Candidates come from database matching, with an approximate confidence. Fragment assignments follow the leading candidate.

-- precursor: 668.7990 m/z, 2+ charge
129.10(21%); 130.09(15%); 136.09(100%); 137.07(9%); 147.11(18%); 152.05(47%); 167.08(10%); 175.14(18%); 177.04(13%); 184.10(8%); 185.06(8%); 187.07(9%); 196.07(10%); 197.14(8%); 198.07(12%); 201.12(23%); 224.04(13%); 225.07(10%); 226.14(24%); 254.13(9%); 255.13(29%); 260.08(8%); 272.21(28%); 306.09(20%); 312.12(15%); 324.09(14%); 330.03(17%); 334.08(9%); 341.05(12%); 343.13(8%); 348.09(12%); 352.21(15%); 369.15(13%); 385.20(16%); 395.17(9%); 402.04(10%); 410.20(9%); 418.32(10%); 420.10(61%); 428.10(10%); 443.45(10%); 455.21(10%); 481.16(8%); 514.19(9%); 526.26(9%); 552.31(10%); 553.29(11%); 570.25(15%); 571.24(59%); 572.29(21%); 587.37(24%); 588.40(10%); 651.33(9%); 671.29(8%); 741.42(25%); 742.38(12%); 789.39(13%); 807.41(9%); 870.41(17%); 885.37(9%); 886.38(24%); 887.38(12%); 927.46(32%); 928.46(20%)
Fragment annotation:
175.14 → y(1)
184.10 → b(3)-H3PO4
254.13 → y(2)-H2O or a(3)
255.13 → y(2)-NH3
272.21 → y(2)
312.12 → b(4)-H3PO4
369.15 → b(5)-H3PO4
385.20 → y(3)
410.20 → b(4)
514.19 → y(4)
553.29 → y(5)-H2O
571.24 → y(5)
572.29 → y(5) M+1
741.42 → y(7)
742.38 → y(7) M+1
870.41 → y(8)
927.46 → y(9)
928.46 → y(9) M+1
Shortlist:
1) GGS[+79.9663]QGEAVGELPR (99%)
Molecular formula: C51H86N17O23P | Calculated monoisotopic mass: 1335.5820 Da | Error: +1.1 ppm | Explained intensity: 32% | Protein: 2',3'-cyclic-nucleotide 3'-phosphodiesterase (Cnp, P16330) | Protein's organism: Mus musculus

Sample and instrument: Sample origin: Mus musculus. Spectra were acquired on Orbitrap Fusion Lumos. Fragment tolerance: 0.5 m/z.